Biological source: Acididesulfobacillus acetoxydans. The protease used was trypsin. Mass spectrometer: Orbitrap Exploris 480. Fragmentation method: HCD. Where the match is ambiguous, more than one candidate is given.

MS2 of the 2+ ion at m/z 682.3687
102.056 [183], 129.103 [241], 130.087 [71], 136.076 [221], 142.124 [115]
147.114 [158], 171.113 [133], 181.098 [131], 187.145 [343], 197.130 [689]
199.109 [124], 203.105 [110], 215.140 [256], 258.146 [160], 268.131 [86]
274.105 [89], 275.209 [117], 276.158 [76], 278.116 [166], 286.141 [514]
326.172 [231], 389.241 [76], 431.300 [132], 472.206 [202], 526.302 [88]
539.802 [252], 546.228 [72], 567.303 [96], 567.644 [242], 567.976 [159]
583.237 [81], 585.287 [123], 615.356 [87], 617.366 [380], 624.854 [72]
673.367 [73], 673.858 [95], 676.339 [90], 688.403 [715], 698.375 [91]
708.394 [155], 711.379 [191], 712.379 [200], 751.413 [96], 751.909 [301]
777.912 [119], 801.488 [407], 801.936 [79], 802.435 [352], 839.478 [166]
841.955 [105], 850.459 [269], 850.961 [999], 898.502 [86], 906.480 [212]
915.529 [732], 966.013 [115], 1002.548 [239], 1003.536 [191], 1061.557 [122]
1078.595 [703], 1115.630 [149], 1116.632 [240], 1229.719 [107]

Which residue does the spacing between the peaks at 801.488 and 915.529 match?
Taking the difference yields 114.041, in agreement with asparagine (N), residue mass 114.043.

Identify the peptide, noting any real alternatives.
DGIYNLAGEGVKK, probability 0.99

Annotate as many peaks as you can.
mz,ion
102.056,E immonium
129.103,y1-H2O
130.087,y1-NH3
136.076,Y immonium
147.114,y1
258.146,a3
268.131,b3-H2O
275.209,y2
286.141,b3
431.300,y4
539.802,y10^2
546.228,b5-NH3
617.366,y6
624.854,y12^2
673.367,p-H2O^2
673.858,p-NH3^2
676.339,b6
688.403,y7
801.488,y8
898.502,y9-NH3
915.529,y9
1078.595,y10
Probably co-isolated: LTEPTSGEIIYKGQHLEK, 3+, precursor 681.70. Ions: b2 215.140, y2 276.158, y3 389.241, y4 526.302, y6 711.379, y7 839.478, y8 1002.548, y9 1115.630